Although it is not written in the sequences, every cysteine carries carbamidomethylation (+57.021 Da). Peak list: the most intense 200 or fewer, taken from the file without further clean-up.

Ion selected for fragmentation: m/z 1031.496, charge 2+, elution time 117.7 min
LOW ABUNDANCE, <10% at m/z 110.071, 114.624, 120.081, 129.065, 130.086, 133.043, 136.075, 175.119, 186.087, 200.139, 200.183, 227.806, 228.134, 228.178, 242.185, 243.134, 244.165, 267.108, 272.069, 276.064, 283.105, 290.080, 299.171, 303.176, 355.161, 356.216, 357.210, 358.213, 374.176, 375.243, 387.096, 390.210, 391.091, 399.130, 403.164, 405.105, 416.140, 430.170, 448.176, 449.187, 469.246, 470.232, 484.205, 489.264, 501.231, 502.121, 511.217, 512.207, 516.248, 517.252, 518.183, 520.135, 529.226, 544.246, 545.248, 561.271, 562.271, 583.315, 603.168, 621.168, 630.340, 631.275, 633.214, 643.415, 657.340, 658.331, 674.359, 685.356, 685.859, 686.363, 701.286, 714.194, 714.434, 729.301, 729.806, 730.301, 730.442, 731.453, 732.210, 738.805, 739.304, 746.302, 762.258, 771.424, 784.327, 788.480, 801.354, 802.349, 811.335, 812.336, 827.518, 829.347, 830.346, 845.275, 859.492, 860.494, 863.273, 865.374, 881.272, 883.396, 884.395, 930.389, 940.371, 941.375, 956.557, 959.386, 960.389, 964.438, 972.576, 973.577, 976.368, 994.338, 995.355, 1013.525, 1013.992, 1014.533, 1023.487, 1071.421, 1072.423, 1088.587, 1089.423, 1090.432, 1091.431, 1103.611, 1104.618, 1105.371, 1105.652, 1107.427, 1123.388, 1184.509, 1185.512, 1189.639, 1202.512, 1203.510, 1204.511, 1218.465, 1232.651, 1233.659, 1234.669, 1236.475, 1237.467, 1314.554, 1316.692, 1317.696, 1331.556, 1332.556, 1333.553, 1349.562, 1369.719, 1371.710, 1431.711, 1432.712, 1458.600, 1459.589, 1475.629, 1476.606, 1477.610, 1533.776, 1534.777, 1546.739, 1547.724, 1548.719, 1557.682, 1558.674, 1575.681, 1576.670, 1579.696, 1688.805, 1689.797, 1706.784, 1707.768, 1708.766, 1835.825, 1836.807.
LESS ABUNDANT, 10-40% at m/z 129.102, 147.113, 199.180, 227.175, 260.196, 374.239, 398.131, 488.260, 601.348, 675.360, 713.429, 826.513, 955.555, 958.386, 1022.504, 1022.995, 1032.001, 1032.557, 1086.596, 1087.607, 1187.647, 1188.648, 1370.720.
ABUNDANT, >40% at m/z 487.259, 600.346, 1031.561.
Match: ILECDDETMELILPSGAR
How sure: 99%
Modifications: only the fixed ones
Molecular formula: C86H144N22O32S2
Matched intensity: 46%
Peak labels: y1 = 175.12, y3 = 303.18, y4 = 390.21, y5 = 487.26, y6 = 600.35, y7 = 713.43, y8 = 826.51, y9 = 955.56, y10 = 1086.60, y11 = 1187.65, y12 = 1316.69, y13 = 1431.71, y14 = 1546.74, y15 = 1706.78, y16 = 1835.83, b2 = 227.18, b3 = 356.22, b4 = 516.25, b5 = 631.28, b6 = 746.30, b9 = 1107.43, b10 = 1236.48, b11 = 1349.56, y5-18 = 469.25, y5-17 = 470.23, y6-17 = 583.32, b8-18 = 958.39, b9-18 = 1089.42, b10-18 = 1218.47, b11-18 = 1331.56, a2 = 199.18, internal-GA = 129.07, internal-LE = 243.13, internal-EC-18 = 272.07, internal-CD = 276.06, internal-EC = 290.08, internal-MEL = 374.18, internal-ECD-18 = 387.10, internal-CDD = 391.09, internal-LEC = 403.16, internal-ECD = 405.11, internal-ECDD = 520.14, Imm-C(cam) = 133.04, a2 iso1 = 200.18, b2 iso1 = 228.18, y5 iso1 = 488.26, y5 iso2 = 489.26, y6 iso1 = 601.35, y7 iso1 = 714.43, y8 iso1 = 827.52, y9 iso1 = 956.56, b8-18 iso1 = 959.39, b8-18 iso2 = 960.39, y10 iso1 = 1087.61, b9-18 iso1 = 1090.43, b9-18 iso2 = 1091.43, y11 iso1 = 1188.65, y12 iso1 = 1317.70, b11-18 iso1 = 1332.56, b11-18 iso2 = 1333.55, y13 iso1 = 1432.71

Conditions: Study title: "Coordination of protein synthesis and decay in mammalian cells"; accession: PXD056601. The sample was obtained from Mus musculus. Digestion protease: trypsin. Fragmentation by HCD; spectra measured on Orbitrap Exploris 480.